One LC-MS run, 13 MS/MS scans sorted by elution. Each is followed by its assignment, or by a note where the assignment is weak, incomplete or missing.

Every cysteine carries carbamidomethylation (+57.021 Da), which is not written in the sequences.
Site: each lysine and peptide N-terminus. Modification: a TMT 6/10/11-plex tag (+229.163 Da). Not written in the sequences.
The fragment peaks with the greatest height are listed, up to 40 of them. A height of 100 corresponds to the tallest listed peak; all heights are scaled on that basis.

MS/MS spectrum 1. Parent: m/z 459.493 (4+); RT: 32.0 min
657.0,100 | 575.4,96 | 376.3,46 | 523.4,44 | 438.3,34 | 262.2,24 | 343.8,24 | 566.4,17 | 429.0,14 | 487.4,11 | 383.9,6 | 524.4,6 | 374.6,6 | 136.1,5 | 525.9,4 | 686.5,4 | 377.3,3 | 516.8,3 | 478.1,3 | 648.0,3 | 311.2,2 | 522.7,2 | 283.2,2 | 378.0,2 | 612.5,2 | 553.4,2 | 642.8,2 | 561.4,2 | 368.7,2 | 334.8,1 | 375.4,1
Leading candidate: HDGSHEGTVYFK
How sure: very likely, 90%
Peaks accounted for: 657.0 = b_10(2+) | 575.4 = b_9(2+) | 376.3 = y_1 | 523.4 = y_2 | 262.2 = y_2(2+) | 343.8 = y_3(2+) | 566.4 = b_9-H2O(2+) | 487.4 = b_11(3+) | 524.4 = y_2 M+1 | 136.1 = imm Y | 525.9 = b_8(2+) | 686.5 = y_3 | 377.3 = y_1 M+1 | 516.8 = b_8-H2O(2+) | 648.0 = b_10-H2O(2+)

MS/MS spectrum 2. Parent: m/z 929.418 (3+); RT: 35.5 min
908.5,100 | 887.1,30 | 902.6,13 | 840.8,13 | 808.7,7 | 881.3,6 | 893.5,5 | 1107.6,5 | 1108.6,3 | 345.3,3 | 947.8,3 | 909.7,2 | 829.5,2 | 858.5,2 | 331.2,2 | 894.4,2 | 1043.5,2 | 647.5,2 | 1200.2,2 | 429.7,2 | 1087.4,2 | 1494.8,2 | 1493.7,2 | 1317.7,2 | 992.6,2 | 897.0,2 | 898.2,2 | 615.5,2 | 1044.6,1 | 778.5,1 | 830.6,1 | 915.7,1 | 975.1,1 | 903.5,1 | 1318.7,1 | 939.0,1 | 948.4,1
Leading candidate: SM(+15.99)SQVDVDSGIENM(+15.99)EVDENDRR
How sure: very likely, 90%
Peaks accounted for: 840.8 = y_14(2+) | 893.5 = b_6 | 1107.6 = b_8 | 1108.6 = b_8 M+1 | 345.3 = y_5(2+) | 947.8 = y_16(2+) | 331.2 = y_2 | 894.4 = b_6 M+1 | 647.5 = y_10(2+) | 1494.8 = b_12 M+1 | 1493.7 = b_12 | 992.6 = b_7 | 778.5 = b_5

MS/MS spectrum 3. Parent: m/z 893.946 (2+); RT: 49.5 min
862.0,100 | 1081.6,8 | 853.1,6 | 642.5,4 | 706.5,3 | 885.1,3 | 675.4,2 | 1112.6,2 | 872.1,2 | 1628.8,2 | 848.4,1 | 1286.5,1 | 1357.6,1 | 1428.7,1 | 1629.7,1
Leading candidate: TLM(+15.99)DNYEVSGGTVR
How sure: toss-up, 60%
Other possibilities: something unlisted - toss-up, 40%
Peaks accounted for: 1081.6 = y_10 | 706.5 = b_4 | 885.1 = prec-H2O(2+) | 675.4 = y_7 | 1112.6 = b_7

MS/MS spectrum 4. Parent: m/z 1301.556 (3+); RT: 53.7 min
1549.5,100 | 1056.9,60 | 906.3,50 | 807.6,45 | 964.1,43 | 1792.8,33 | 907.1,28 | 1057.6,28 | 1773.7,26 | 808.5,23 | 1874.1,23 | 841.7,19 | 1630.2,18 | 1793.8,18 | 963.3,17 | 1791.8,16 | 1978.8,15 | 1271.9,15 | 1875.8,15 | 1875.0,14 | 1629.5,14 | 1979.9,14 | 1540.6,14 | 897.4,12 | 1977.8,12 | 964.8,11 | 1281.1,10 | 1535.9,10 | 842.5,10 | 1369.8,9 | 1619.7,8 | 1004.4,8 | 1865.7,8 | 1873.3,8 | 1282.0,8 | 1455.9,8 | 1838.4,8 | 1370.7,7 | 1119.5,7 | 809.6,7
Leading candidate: ESSITSCCSTSSCDADDEGVRGTCEDASLCK
How sure: very likely, 90%
Peaks accounted for: 1056.9 = y_17(2+) | 906.3 = y_14(2+) | 807.6 = y_5 | 1773.7 = b_14-H2O | 808.5 = y_5 M+1 | 841.7 = y_13(2+) | 963.3 = y_15(2+) | 1791.8 = b_14 | 1978.8 = b_16 M+1 | 1629.5 = y_27(2+) | 1977.8 = b_16 | 1281.1 = y_21(2+) | 1369.8 = y_10 | 1370.7 = y_10 M+1

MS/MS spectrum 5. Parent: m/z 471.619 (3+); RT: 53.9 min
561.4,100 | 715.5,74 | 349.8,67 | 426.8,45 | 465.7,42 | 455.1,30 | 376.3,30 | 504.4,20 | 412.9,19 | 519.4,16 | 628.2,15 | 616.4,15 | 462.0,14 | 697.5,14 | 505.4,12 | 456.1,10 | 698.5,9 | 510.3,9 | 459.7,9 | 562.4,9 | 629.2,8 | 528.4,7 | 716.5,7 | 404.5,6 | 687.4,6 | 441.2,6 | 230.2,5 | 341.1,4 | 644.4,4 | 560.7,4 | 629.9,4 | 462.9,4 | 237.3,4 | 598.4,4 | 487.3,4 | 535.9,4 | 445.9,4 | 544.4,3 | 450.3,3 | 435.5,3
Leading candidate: LWSVHGQK
How sure: near certain, 99%
Peaks accounted for: 561.4 = y_3 | 715.5 = b_4 | 349.8 = y_4(2+) | 426.8 = b_5(2+) | 465.7 = prec-H2O(3+) | 455.1 = b_6(2+) | 376.3 = y_1 | 504.4 = y_2 | 519.4 = b_7(2+) | 616.4 = b_3 | 697.5 = b_4-H2O | 510.3 = b_7-H2O(2+) | 562.4 = y_3 M+1 | 716.5 = b_4 M+1 | 598.4 = b_3-H2O | 487.3 = y_2-NH3 | 535.9 = y_7(2+) | 544.4 = y_3-NH3

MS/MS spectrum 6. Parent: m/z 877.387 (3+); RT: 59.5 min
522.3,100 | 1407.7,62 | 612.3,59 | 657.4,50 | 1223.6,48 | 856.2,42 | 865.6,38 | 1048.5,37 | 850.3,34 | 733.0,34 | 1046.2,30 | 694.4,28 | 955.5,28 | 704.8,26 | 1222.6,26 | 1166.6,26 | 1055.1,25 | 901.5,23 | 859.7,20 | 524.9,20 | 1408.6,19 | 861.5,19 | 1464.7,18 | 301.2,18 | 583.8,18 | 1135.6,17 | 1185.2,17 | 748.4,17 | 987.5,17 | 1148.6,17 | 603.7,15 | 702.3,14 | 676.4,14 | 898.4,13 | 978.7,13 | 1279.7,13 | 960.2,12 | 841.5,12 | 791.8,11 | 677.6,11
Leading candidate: APGSDPFM(+15.99)SSGQGPNGGM(+15.99)GDPYSR
How sure: near certain, 99%
Peaks accounted for: 522.3 = y_4 | 1407.7 = b_12 | 612.3 = y_12(2+) | 657.4 = b_5 | 1223.6 = y_12 | 865.6 = y_17(2+) | 1048.5 = b_8 | 733.0 = b_13(2+) | 1046.2 = b_20-H2O(2+) | 694.4 = y_6 | 955.5 = y_9 | 704.8 = y_14(2+) or b_12(2+) | 1222.6 = b_10 | 1166.6 = y_11 | 1055.1 = b_20(2+) | 901.5 = b_7 | 524.9 = b_8(2+) | 1464.7 = b_13 | 301.2 = b_1 | 583.8 = y_11(2+) | 1135.6 = b_9 | 1185.2 = b_22(2+) | 748.4 = y_15(2+) | 987.5 = y_19(2+) | 1148.6 = y_11-H2O | 603.7 = y_12-NH3(2+) or y_12-H2O(2+) | 676.4 = y_13(2+) or y_6-H2O | 898.4 = y_8 | 1279.7 = b_11 | 960.2 = b_18-H2O(2+) | 841.5 = y_7 | 791.8 = y_16(2+)

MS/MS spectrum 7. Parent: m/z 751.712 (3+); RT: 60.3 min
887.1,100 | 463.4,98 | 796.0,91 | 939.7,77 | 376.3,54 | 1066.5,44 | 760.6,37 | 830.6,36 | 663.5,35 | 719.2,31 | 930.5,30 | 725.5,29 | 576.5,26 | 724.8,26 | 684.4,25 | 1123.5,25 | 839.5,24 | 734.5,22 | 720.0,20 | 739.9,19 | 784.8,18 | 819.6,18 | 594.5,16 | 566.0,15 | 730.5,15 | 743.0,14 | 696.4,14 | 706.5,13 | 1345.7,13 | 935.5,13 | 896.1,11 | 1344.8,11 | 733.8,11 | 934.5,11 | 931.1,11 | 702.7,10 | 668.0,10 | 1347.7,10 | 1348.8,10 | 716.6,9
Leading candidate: QQGGGM(+15.99)MMGPGGGGAASLSK
How sure: toss-up, 60%
Other possibilities: QQGGGMM(+15.99)MGPGGGGAASLSK - long shot, 25%; something unlisted - long shot, 15%
Too few site-determining ions to place the modification firmly.
Peaks accounted for (first sequence): 887.1 = b_18-H2O(2+) | 463.4 = y_2 | 796.0 = b_16(2+) | 939.7 = b_19(2+) | 376.3 = y_1 | 1066.5 = b_8 | 760.6 = b_15(2+) | 830.6 = b_17-H2O(2+) | 663.5 = y_4 | 930.5 = b_19-H2O(2+) | 725.5 = y_14(2+) | 576.5 = y_3 | 1123.5 = b_9 | 839.5 = b_17(2+) | 734.5 = y_5 | 594.5 = y_12(2+) | 566.0 = y_11(2+) | 696.4 = b_13(2+) | 935.5 = b_7 | 896.1 = b_18(2+) | 668.0 = b_12(2+)

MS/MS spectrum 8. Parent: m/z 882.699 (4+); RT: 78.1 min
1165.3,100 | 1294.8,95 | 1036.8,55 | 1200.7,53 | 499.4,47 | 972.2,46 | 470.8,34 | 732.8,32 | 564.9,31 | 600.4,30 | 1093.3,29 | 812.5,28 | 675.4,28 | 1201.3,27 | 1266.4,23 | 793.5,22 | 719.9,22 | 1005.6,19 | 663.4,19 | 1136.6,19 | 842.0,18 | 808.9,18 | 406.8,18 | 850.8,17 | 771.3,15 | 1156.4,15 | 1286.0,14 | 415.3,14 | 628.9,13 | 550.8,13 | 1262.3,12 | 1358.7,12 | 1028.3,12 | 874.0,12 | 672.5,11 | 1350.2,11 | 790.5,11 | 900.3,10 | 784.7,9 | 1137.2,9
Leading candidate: STQEHQGMAGSLEGTTRPNVLVSQTNELASR
How sure: near certain, 99%
Peaks accounted for: 1165.3 = y_22(2+) | 1294.8 = y_25(2+) | 1036.8 = y_19(2+) | 1200.7 = y_23(2+) | 499.4 = b_7(2+) | 972.2 = y_18(2+) | 470.8 = b_6(2+) | 564.9 = b_8(2+) | 600.4 = b_9(2+) | 1093.3 = y_20(2+) | 812.5 = b_5 | 675.4 = b_4 | 1266.4 = y_24(2+) | 793.5 = b_13(2+) | 1005.6 = y_9 | 1136.6 = y_21(2+) | 406.8 = b_5(2+) | 771.3 = b_20(3+) or y_22-H2O(3+) | 1156.4 = b_20(2+) or y_22-H2O(2+) | 628.9 = b_10(2+) | 1262.3 = b_22(2+) | 1358.7 = y_26(2+) | 672.5 = b_11(2+) or y_6-NH3 | 790.5 = y_7

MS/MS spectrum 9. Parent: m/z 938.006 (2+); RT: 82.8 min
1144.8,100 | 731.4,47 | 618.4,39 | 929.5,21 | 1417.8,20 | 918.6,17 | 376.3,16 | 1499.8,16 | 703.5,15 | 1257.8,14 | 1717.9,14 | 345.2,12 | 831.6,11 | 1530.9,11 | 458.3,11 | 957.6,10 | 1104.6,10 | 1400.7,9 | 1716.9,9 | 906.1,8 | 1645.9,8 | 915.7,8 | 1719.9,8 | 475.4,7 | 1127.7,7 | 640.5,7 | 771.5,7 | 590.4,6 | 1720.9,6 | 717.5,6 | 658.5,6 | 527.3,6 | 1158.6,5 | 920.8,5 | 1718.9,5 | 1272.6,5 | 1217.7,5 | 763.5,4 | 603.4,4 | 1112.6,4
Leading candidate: DICLPESNNQVK
How sure: near certain, 99%
Peaks accounted for: 1144.8 = y_8 | 731.4 = b_4 | 618.4 = b_3 | 1417.8 = y_10 | 918.6 = y_6 | 376.3 = y_1 | 1499.8 = b_11 | 703.5 = a_4 | 1257.8 = y_9 | 345.2 = b_1 | 831.6 = y_5 | 1530.9 = y_11 | 458.3 = b_2 | 957.6 = b_6 | 1400.7 = b_10 | 475.4 = y_2 | 1127.7 = y_8-NH3 | 590.4 = a_3 | 717.5 = y_4 | 1158.6 = b_8 | 1272.6 = b_9 | 603.4 = y_3

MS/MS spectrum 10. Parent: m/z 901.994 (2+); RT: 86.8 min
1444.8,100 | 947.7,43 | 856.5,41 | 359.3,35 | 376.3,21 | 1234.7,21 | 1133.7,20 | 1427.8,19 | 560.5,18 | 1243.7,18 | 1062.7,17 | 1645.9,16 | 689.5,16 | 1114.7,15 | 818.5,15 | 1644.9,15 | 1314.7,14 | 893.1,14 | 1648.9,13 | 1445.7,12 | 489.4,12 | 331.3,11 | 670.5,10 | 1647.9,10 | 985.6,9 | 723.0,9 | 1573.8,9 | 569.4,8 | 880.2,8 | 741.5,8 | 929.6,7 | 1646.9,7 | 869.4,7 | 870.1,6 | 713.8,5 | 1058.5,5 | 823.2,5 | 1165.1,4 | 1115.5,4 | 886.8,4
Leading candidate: EPLTADEEEALK
How sure: near certain, 99%
Peaks accounted for: 1444.8 = y_11 | 947.7 = y_6 | 856.5 = b_6 | 359.3 = b_1 | 376.3 = y_1 | 1234.7 = y_9 | 1133.7 = y_8 | 1427.8 = b_11 | 560.5 = y_3 | 1243.7 = b_9 | 1062.7 = y_7 | 689.5 = y_4 | 1114.7 = b_8 | 818.5 = y_5 | 1314.7 = b_10 | 893.1 = prec-H2O(2+) | 1445.7 = y_11 M+1 | 489.4 = y_2 | 331.3 = a_1 | 670.5 = b_4 | 985.6 = b_7 | 723.0 = y_11(2+) | 569.4 = b_3 | 741.5 = b_5 | 929.6 = y_6-H2O | 713.8 = y_11-H2O(2+)

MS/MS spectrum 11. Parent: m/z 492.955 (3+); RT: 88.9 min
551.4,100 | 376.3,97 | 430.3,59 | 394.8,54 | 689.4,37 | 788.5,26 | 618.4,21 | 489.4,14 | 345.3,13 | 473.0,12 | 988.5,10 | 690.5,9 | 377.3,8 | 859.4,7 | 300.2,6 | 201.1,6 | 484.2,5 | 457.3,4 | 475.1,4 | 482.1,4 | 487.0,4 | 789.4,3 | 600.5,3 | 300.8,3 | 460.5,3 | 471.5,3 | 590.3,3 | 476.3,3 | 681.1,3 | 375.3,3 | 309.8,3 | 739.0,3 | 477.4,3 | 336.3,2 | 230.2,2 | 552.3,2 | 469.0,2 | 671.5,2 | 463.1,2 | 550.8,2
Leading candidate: CEAVVAELK
How sure: near certain, 99%
Peaks accounted for: 551.4 = b_8(2+) | 376.3 = y_1 | 430.3 = b_6(2+) | 394.8 = y_5(2+) or b_5(2+) | 689.4 = y_4 | 788.5 = b_5 or y_5 | 618.4 = y_3 | 489.4 = y_2 | 345.3 = b_4(2+) or y_4(2+) | 988.5 = b_7 | 690.5 = y_4 M+1 | 377.3 = y_1 M+1 | 859.4 = b_6 | 600.5 = y_3-H2O | 590.3 = b_3 | 309.8 = y_3(2+)

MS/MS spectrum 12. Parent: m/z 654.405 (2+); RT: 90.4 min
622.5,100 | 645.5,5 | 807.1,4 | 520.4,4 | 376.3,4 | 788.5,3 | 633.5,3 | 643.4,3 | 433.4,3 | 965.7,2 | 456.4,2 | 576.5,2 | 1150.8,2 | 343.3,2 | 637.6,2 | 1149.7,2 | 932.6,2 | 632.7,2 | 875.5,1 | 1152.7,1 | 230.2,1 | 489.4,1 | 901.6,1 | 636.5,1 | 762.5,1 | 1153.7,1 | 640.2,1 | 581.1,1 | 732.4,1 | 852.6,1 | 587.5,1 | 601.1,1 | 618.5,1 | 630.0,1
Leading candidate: LLM(+15.99)ESIK
How sure: very likely, 90%
Peaks accounted for: 645.5 = prec-H2O(2+) | 376.3 = y_1 | 965.7 = y_6 | 456.4 = b_2 | 576.5 = y_3 | 343.3 = b_1 | 932.6 = b_6 | 489.4 = y_2

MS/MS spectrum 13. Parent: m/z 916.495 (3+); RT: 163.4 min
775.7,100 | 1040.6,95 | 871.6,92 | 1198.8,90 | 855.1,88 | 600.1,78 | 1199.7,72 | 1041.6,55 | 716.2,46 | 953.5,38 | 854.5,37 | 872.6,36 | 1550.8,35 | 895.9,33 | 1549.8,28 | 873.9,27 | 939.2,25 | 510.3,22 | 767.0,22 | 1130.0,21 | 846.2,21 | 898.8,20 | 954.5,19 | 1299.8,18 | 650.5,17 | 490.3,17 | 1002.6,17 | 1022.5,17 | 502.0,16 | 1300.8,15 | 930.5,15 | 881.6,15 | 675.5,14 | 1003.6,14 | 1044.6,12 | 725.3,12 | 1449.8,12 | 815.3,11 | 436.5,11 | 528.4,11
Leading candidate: EGSYSSLSPPTLTPVMPVNAGGK
How sure: very likely, 90%
Peaks accounted for: 775.7 = b_13(2+) | 1040.6 = b_8 | 871.6 = y_7 | 1198.8 = y_10 | 600.1 = y_10(2+) | 1199.7 = y_10 M+1 | 716.2 = b_12-H2O(2+) | 953.5 = b_7 | 854.5 = y_15(2+) | 872.6 = y_7 M+1 | 1549.8 = b_13 | 873.9 = b_15(2+) | 939.2 = b_16(2+) | 1130.0 = b_20(2+) | 954.5 = b_7 M+1 | 1299.8 = y_11 | 650.5 = y_11(2+) | 490.3 = y_3 | 1002.6 = y_8 | 1022.5 = b_8-H2O | 502.0 = y_8(2+) | 1300.8 = y_11 M+1 | 675.5 = y_5 | 1003.6 = y_8 M+1 | 725.3 = b_12(2+) | 815.3 = b_14-H2O(2+) | 436.5 = y_7(2+)

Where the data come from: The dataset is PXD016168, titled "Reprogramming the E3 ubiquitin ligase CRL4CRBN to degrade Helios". The sample was obtained from Homo sapiens. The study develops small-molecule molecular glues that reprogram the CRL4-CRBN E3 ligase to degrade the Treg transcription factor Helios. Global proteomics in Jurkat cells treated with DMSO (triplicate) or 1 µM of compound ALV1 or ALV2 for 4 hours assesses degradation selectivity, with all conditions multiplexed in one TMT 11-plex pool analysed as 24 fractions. Recorded for this sample: run type: fraction series; strain: Jurkat; material: cells; health: T-cell acute lymphoblastic leukemia cell line; time: 4 hours; tmt channels: vehicle (DMSO) x3, ALV1 1 µM, ALV2 1 µM; fraction: 23. Proteins were proteolysed with trypsin. Spectra were acquired by CID fragmentation; the instrument was Orbitrap Fusion Lumos. Fragment m/z values are accurate only to about 0.5.